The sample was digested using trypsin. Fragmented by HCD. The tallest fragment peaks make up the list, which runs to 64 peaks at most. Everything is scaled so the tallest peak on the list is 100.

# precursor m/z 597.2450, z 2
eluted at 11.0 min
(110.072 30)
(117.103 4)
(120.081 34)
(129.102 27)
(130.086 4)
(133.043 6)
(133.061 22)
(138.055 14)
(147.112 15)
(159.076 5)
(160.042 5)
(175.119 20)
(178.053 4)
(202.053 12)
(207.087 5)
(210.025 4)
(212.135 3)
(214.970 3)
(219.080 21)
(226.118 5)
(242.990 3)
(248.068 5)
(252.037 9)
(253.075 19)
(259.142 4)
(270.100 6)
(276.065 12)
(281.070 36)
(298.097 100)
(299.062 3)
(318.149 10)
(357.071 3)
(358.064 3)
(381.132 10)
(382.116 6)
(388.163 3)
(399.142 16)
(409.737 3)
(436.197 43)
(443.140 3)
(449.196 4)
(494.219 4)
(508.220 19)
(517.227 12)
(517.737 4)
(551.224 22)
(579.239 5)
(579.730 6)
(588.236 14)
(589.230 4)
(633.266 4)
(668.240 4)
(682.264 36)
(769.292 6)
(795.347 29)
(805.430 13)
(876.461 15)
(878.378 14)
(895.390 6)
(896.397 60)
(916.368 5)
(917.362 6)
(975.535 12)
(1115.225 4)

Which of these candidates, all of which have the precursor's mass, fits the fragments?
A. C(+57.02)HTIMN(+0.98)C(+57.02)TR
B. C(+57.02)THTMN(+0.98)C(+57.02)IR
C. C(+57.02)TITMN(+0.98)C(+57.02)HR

Answer: A, C(+57.02)HTIMN(+0.98)C(+57.02)TR. Totals of matched b and y ions: 9 for A, 4 for B and 2 for C.

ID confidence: secure, 99%
Peak identities: 110.072 = Imm-H; 133.043 = a1; 175.119 = y1; 248.068 = N(+0.98)C(+57.02)-CO internal; 259.142 = y2-NH3; 270.100 = a2; 276.065 = N(+0.98)C(+57.02) internal; 298.097 = b2; 381.132 = b3-H2O; 399.142 = b3; 436.197 = y3; 494.219 = b4-H2O; 517.227 = y8^2; 551.224 = y4; 588.236 = prec-H2O^2; 682.264 = y5; 795.347 = y6; 878.378 = y7-H2O; 896.397 = y7